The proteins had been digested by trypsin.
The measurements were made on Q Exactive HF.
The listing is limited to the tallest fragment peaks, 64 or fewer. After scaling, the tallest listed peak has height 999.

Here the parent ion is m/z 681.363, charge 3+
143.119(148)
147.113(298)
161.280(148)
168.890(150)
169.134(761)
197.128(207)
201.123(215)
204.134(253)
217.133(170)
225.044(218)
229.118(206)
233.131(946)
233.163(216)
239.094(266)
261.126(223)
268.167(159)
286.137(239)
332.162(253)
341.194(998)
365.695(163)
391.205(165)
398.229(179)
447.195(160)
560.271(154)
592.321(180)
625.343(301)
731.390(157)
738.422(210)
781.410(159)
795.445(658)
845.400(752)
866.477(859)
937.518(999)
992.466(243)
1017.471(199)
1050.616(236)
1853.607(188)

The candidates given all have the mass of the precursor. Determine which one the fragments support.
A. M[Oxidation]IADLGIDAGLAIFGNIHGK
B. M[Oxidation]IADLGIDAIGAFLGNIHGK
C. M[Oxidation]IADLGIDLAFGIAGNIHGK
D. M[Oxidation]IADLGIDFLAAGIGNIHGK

Final answer: D, M[Oxidation]IADLGIDFLAAGIGNIHGK. Matched fragment ions of the b and y series: 9 for A, 10 for B, 10 for C and 16 for D.

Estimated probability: 0.99
Interpreted peaks: 937.52: y10, 341.19: y3, 233.13: a2, 866.48: y9, 845.40: b8, 795.45: y8, 625.34: y6, 147.11: y1, 204.13: y2, 332.16: b3, 992.47: b9, 286.14: DLG internal, 1050.62: y11, 261.13: b2, 201.12: DL-CO internal, 738.42: y7, 197.13: b2-CH4SO, 229.12: DL internal, 398.23: y8++, 447.20: b4, 781.41: b8-CH4SO, 268.17: b3-CH4SO, 560.27: b5